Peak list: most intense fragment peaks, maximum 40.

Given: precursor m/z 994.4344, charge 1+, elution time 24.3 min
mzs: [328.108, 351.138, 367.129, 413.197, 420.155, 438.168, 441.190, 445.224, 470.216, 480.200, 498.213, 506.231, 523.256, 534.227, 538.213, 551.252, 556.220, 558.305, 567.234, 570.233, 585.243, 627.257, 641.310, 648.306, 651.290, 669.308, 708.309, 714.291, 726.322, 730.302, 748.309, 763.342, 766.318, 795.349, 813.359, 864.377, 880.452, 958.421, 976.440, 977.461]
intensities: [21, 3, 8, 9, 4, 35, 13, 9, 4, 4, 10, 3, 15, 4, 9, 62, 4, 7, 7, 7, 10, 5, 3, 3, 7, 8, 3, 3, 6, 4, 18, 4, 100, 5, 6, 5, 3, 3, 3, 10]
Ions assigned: 328.11 int(PDD), 413.20 a4+, 441.19 b4+, 498.21 int(PDDLG), 538.21 b5-H2O+, 556.22 b5+, 585.24 int(PDDLGS), 641.31 a6+, 651.29 b6-H2O+, 669.31 b6+, 708.31 b7-H2O+, 726.32 b7+, 748.31 y7-H2O+, 766.32 y7+, 795.35 b8-H2O+, 813.36 b8+
Top candidate: EVPDDLGSY 99%
Molecular formula: C43H63N9O18
Theoretical neutral mass: 993.4291 Da
Intensity explained: 52%
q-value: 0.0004
Protein match: Protein unc-13 homolog A (UNC13A, Q9UPW8)
Position in protein: 350-358
Observed mass: 993.427 Da

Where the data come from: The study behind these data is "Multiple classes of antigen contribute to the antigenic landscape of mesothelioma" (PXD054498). The sample was prepared from Homo sapiens. The peptides went into the measurement without being digested by a protease. The experiment used Bruker Daltonics timsTOF series as its mass spectrometer.